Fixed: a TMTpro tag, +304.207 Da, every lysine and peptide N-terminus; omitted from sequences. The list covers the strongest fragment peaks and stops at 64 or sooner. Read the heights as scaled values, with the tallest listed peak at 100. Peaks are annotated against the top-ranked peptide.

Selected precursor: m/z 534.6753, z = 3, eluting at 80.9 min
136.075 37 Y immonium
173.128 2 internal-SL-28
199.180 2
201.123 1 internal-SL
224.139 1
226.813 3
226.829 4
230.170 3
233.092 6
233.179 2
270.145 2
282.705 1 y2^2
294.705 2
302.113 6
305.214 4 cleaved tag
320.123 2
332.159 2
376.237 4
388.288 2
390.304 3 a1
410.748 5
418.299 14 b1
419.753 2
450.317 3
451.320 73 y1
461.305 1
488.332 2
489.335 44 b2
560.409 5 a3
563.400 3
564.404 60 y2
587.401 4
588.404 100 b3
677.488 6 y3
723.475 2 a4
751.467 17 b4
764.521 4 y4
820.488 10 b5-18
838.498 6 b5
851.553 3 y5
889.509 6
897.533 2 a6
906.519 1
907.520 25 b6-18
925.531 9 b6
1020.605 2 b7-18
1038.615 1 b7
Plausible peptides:
1. IAVYSSLIK: almost certain, 99%
Mass error: -0.5 ppm
Backbone bonds with an ion: 8 of 8
Precursor neutral mass: 1601.004 Da

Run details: Digestion protease: trypsin. Instrument for these spectra: Orbitrap Fusion Lumos.